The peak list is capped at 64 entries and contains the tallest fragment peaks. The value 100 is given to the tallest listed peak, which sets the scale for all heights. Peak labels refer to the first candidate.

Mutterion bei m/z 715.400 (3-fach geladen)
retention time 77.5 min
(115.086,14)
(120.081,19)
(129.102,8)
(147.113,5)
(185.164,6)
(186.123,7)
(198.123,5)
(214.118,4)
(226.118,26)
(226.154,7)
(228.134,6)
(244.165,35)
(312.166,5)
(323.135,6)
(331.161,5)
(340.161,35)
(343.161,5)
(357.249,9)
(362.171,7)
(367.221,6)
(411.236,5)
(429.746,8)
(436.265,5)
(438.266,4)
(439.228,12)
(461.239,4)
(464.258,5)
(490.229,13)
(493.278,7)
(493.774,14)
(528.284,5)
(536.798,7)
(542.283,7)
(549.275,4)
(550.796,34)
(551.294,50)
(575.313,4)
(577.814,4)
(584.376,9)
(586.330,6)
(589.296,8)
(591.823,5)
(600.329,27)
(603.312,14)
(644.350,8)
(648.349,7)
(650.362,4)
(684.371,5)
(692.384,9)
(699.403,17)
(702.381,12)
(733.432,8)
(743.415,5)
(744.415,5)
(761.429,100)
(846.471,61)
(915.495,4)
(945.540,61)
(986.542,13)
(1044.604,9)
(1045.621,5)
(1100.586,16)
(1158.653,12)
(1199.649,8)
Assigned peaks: imm(F) (120.081), y1-H2O (129.102), y1 (147.113), a2 (185.164), internal VN-CO (186.123), internal PQ-CO (198.123), internal VN (214.118), internal PQ (226.118), y2-H2O (226.154), internal VQ (228.134), y2 (244.165), internal PQN (340.161), internal DVQ (343.161), y3 (357.249), internal VFD (362.171), b8^2+ (429.746), a4 (436.265), internal PQNV (439.228), internal VVFD (461.239), b4 (464.258), internal FDVQ (490.229), b9^2+ (493.774), b10-NH3^2+ (542.283), b10^2+ (550.796), b5 (551.294), y5 (584.376), b11-NH3^2+ (591.823), b11^2+ (600.329), b6 (648.349), y12^2+ (692.384), y6 (699.403), a7 (733.432), b7-H2O (743.415), b7 (761.429), y7 (846.471), y8 (945.540), b9 (986.542), y9 (1044.604), b10 (1100.586), y10 (1158.653), b11 (1199.649)
Possible peptides: {"LVNHSPLPQNVVFDVQIPK": 0.99}
Modified residues: none; Explained intensity: 83%; Source protein: Inter-alpha-trypsin inhibitor heavy chain 2 (Itih2, A0A8I5ZVC4); Protein positions: 98-116; Organism: Rattus norvegicus; Stretches of unproven order: L1-H4, V15-Q16

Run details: Sample origin: Rattus norvegicus. Conditions of this sample: material: decellularized polycaprolactone fiber reinforced biotube. Proteins were digested with trypsin. Instrument: Orbitrap Fusion (fragmentation by HCD).